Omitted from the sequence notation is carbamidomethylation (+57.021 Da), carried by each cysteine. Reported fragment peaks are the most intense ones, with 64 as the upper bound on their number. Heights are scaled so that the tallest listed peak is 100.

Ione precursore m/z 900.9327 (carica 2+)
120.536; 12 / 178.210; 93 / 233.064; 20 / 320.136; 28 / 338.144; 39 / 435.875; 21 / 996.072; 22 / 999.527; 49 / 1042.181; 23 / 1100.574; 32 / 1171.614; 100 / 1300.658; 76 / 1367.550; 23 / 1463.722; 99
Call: EAHYEATGIGSSYLFR 90%
Modified residues: none
Chemical formula: C81H117N21O26
Theoretical neutral mass: 1799.8479 Da
Mass error: +1.7 ppm
Intensity explained: 66%
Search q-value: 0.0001
Protein match: [histone H3]-lysine(4) N-trimethyltransferase (LOC113503142, A0A7E5WK94)
Position in protein: 1437-1452
Fragment assignments: b3-18 = 320.136, b3 = 338.144, y9 = 999.527, y10 = 1100.574, y11 = 1171.614, y12 = 1300.658, y13 = 1463.722

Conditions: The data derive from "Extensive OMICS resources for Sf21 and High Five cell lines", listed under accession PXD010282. Species in the dataset: Spodoptera frugiperda and Trichoplusia ni. Conditions of this sample: strain: High Five; material: cells; extract: tryptic peptides, high pH reversed-phase prefractionated; method: MaxQuant Andromeda peak list, HCD FTMS. Digestion was done with trypsin. Multiply charged fragments may be listed at their singly charged m/z, since the data were charge-deconvoluted.